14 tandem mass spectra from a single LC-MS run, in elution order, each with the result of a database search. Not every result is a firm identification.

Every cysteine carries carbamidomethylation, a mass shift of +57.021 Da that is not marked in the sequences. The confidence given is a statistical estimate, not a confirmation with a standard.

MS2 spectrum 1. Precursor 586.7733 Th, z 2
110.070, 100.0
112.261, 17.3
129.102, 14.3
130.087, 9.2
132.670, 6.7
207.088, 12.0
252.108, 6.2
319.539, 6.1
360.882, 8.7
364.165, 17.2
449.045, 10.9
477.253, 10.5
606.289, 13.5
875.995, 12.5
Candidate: HNDTVELCGK - 0.90
Fragment assignments:
364.17 → y3
477.25 → y4
606.29 → y5
252.11 → b2
129.10 → y1-H2O
130.09 → y1-NH3
110.07 → H immonium

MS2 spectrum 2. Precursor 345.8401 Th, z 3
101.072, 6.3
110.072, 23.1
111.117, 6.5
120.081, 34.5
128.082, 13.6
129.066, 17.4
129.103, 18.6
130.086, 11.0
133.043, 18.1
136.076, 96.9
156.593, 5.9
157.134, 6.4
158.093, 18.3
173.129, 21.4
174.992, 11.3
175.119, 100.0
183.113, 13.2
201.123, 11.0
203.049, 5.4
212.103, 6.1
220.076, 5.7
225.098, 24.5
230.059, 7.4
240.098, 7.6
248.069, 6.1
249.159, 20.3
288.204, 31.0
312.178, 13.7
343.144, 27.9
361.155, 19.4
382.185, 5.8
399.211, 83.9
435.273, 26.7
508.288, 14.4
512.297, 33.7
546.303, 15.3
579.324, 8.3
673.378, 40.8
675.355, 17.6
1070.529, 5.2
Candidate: CSIYISHR - 0.99
Fragment assignments:
175.12 → y1
312.18 → y2
156.59 → y2^2
399.21 → y3
512.30 → y4
675.36 → y5
248.07 → b2
361.16 → b3
158.09 → y1-NH3
382.19 → y3-NH3
230.06 → b2-H2O
343.14 → b3-H2O
133.04 → a1
220.08 → a2
173.13 → SI-CO internal
183.11 → SI-H2O internal
201.12 → SI internal
225.10 → SH internal
110.07 → H immonium
136.08 → Y immonium

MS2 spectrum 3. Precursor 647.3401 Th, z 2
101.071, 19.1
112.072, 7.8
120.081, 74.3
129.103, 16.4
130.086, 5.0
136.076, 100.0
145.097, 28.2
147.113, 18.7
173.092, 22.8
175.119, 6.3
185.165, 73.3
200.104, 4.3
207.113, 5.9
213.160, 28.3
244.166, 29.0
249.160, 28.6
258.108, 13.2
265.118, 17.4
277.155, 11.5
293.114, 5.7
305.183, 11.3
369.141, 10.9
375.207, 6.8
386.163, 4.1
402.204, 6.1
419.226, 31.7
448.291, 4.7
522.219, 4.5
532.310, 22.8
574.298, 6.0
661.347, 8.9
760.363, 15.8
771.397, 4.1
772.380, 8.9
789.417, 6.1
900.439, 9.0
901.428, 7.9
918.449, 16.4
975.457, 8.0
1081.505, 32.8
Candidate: VLYEQEINGTK - 0.99
Fragment assignments:
147.11 → y1
305.18 → y3
419.23 → y4
532.31 → y5
661.35 → y6
789.42 → y7
918.45 → y8
213.16 → b2
129.10 → y1-H2O
130.09 → y1-NH3
402.20 → y4-NH3
771.40 → y7-H2O
772.38 → y7-NH3
900.44 → y8-H2O
901.43 → y8-NH3
185.17 → a2
249.16 → LY-CO internal
258.11 → EQ internal
265.12 → YE-CO internal
277.16 → LY internal
293.11 → YE internal
101.07 → Q immonium
136.08 → Y immonium

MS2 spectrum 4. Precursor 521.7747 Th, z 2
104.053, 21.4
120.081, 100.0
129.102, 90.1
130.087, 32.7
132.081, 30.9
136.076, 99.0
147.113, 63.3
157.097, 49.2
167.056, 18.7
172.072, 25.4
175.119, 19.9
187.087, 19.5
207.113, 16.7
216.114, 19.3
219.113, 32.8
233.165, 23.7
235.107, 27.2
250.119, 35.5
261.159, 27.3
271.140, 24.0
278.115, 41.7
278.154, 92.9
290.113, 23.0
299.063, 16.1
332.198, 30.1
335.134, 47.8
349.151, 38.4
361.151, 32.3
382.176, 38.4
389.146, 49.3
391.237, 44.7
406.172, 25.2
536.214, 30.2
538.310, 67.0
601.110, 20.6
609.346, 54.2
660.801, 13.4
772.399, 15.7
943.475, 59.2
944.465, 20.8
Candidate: VGNYAFLMK - 0.99
Fragment assignments:
147.11 → y1
278.15 → y2
391.24 → y3
538.31 → y4
609.35 → y5
772.40 → y6
943.48 → y8
157.10 → b2
271.14 → b3
130.09 → y1-NH3
129.10 → a2
172.07 → GN internal
207.11 → YA-CO internal
219.11 → AF internal
233.17 → FL-CO internal
235.11 → YA internal
250.12 → NY-CO internal
261.16 → FL internal
278.12 → NY internal
332.20 → AFL internal
335.13 → GNY internal
349.15 → NYA internal
382.18 → YAF internal
406.17 → GNYA internal
104.05 → M immonium
120.08 → F immonium
136.08 → Y immonium

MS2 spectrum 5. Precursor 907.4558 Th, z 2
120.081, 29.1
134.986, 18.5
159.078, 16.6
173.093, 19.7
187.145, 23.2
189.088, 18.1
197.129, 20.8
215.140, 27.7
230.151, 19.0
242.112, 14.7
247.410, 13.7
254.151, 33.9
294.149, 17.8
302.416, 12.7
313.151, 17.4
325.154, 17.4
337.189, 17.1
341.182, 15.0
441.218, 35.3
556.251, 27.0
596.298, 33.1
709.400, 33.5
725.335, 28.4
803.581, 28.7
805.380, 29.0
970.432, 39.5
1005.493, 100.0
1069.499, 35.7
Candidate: GTLTATSIVTNAQDFM(+15.99)K - 0.90
Fragment assignments:
294.15 → y2
441.22 → y3
970.43 → y8
1069.50 → y9
159.08 → b2
230.15 → y2-CH4SO
805.38 → y7-CH4SO
254.15 → b3-H2O
120.08 → F immonium

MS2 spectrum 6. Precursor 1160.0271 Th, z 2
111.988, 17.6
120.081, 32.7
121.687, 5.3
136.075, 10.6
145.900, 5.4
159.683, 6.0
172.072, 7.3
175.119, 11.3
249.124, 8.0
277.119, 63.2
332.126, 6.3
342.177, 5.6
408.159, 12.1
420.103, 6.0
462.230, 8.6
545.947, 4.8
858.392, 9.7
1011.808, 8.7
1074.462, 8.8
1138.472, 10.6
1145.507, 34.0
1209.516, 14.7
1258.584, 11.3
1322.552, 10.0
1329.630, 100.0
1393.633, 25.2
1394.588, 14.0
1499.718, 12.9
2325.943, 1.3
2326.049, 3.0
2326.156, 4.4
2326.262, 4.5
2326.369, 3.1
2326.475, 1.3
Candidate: FEMAYNGIAIASENM(+15.99)QAAESR - 0.90
Fragment assignments:
175.12 → y1
462.23 → y4
1138.47 → y10
1209.52 → y11
1393.63 → y13
277.12 → b2
408.16 → b3
1329.63 → y13-CH4SO
249.12 → a2
172.07 → NG internal
332.13 → EMA internal
120.08 → F immonium
136.08 → Y immonium

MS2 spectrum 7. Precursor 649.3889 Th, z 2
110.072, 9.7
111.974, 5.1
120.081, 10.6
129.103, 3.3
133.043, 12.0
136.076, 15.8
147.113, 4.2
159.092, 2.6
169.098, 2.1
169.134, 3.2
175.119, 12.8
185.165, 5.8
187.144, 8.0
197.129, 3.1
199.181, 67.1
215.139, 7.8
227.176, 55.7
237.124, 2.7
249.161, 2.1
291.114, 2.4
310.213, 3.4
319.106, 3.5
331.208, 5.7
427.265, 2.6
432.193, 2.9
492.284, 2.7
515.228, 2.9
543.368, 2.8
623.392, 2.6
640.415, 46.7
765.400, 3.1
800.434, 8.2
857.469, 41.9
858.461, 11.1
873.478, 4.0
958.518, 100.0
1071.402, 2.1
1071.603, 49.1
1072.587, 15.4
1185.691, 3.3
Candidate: ILITGCPVLGVR - 0.99
Fragment assignments:
175.12 → y1
331.21 → y3
543.37 → y5
640.42 → y6
857.47 → y8
958.52 → y9
1071.60 → y10
227.18 → b2
427.27 → y4-NH3
623.39 → y6-NH3
199.18 → a2
169.13 → PV-CO internal
187.14 → IT-CO internal
197.13 → PV internal
215.14 → IT internal
310.21 → PVL internal
319.11 → TGC internal
432.19 → ITGC internal
133.04 → C(cam) immonium

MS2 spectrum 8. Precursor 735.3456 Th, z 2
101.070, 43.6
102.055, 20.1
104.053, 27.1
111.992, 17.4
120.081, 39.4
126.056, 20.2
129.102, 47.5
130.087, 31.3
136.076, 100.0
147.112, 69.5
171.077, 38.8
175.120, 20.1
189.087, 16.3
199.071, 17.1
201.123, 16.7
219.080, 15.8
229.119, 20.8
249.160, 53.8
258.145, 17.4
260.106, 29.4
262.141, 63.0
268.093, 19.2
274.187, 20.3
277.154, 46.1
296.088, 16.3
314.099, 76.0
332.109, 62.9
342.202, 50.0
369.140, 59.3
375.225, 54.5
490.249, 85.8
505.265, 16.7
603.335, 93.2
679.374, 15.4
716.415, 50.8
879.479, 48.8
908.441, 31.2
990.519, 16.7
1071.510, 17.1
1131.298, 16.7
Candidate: ESDMQYILDLDK - 0.99
Fragment assignments:
147.11 → y1
262.14 → y2
375.23 → y3
490.25 → y4
603.34 → y5
716.42 → y6
879.48 → y7
332.11 → b3
129.10 → y1-H2O
130.09 → y1-NH3
990.52 → y8-NH3
199.07 → b2-H2O
314.10 → b3-H2O
102.06 → a1
189.09 → a2
201.12 → LD-CO internal
229.12 → LD internal
249.16 → YI-CO internal
260.11 → MQ internal
277.15 → YI internal
342.20 → ILD internal
505.27 → YILD internal
101.07 → Q immonium
104.05 → M immonium
136.08 → Y immonium

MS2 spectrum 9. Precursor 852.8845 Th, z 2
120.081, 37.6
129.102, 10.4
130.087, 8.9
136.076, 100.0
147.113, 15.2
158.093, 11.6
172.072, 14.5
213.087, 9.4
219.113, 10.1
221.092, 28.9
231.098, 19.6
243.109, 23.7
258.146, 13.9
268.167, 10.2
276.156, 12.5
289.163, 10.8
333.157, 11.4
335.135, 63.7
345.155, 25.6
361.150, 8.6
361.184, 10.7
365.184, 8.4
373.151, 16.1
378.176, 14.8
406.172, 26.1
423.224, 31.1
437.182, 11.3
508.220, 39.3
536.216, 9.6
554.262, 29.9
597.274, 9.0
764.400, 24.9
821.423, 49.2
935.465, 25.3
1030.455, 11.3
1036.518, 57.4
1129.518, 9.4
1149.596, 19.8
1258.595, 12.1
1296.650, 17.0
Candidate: YPDAEVMIFYDGER - 0.90
Fragment assignments:
361.18 → y3
1030.46 → y8
1129.52 → y9
1258.60 → y10
158.09 → y1-NH3
243.11 → b2-H2O
120.08 → F immonium
136.08 → Y immonium

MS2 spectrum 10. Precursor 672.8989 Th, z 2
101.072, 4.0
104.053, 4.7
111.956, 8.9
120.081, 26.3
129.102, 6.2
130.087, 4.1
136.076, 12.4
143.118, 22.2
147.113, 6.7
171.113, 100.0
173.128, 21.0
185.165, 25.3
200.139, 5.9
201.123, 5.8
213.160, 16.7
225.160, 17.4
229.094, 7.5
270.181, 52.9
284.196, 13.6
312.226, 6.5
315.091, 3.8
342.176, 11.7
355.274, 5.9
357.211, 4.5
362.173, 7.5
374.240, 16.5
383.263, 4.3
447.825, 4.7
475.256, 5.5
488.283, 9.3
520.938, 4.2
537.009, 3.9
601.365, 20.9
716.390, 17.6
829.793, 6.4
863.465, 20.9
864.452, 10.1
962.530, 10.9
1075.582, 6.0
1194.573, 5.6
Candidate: VAVIVFDINNLK - 0.99
Fragment assignments:
147.11 → y1
374.24 → y3
488.28 → y4
601.37 → y5
716.39 → y6
863.47 → y7
962.53 → y8
171.11 → b2
270.18 → b3
383.26 → b4
129.10 → y1-H2O
130.09 → y1-NH3
357.21 → y3-NH3
143.12 → a2
185.17 → VI-CO internal
213.16 → VI internal
229.09 → NN internal
284.20 → AVI internal
312.23 → VIV internal
342.18 → INN internal
362.17 → VFD internal
475.26 → IVFD internal
120.08 → F immonium

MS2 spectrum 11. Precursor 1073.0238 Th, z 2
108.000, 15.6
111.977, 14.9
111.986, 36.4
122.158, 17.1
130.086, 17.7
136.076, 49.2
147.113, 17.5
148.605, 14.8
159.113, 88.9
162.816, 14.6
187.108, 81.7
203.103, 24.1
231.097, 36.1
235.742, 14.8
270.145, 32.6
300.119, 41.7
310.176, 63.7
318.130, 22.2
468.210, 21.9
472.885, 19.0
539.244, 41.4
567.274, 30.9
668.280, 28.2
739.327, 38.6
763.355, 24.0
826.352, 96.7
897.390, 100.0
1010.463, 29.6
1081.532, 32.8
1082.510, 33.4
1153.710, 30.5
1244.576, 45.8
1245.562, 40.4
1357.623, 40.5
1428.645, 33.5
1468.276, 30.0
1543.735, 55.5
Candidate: SVTESVNALYALASAENDYK - 0.99
Fragment assignments:
147.11 → y1
310.18 → y2
539.24 → y4
668.28 → y5
739.33 → y6
826.35 → y7
897.39 → y8
1010.46 → y9
1081.53 → y10
1244.58 → y11
187.11 → b2
130.09 → y1-NH3
763.36 → y14-NH3^2
270.15 → b3-H2O
159.11 → a2
203.10 → TE-CO internal
231.10 → TE internal
300.12 → TES-H2O internal
318.13 → TES internal
136.08 → Y immonium

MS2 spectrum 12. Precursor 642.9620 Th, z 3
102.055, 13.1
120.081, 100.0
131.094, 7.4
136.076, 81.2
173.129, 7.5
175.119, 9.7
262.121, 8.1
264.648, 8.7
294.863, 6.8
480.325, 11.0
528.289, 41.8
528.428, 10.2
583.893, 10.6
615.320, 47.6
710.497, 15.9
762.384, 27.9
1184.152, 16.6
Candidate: NFESFFTEYFSPQQR - 0.90
Fragment assignments:
175.12 → y1
528.29 → y4
264.65 → y4^2
615.32 → y5
762.38 → y6
262.12 → b2
102.06 → E immonium
120.08 → F immonium
136.08 → Y immonium

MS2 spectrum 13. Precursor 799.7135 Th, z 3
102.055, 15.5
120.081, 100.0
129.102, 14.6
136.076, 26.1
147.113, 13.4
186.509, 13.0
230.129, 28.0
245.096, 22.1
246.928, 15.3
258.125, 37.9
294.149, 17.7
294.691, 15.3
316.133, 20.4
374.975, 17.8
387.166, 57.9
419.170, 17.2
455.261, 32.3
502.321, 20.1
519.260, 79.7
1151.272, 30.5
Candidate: AWEILAEDAPMYIM(+15.99)DIPQM(+15.99)K - 0.65; AWEILAEDAPM(+15.99)YIMDIPQM(+15.99)K - 0.25
Fragment assignments (best match):
147.11 → y1
294.15 → y2
519.26 → y4
258.13 → b2
387.17 → b3
129.10 → y1-H2O
455.26 → y4-CH4SO
230.13 → a2
102.06 → E immonium
136.08 → Y immonium

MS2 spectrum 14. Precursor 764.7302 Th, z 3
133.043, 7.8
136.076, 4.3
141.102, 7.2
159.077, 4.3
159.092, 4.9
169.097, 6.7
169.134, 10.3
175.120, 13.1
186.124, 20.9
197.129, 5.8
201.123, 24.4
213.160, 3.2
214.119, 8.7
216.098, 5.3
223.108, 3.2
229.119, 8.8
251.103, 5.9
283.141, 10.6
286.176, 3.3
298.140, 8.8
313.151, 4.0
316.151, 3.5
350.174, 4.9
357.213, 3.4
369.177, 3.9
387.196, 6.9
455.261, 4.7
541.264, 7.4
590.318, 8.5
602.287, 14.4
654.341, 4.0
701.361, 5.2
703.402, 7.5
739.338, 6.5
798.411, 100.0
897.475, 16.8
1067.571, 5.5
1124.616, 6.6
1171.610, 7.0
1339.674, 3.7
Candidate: NVSYVLLATCPANWLSENIK - 0.60
Fragment assignments:
590.32 → y5
703.40 → y6
1171.61 → y10
214.12 → b2
357.21 → y3-NH3
283.14 → b3-H2O
186.12 → a2
133.04 → C(cam) immonium
136.08 → Y immonium
159.09 → W immonium

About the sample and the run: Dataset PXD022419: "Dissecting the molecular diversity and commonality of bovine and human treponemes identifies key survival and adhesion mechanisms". Experimental condition: organism: Treponema pedis; material: cell pellet. Digestion was done with trypsin. Data acquired on Q Exactive.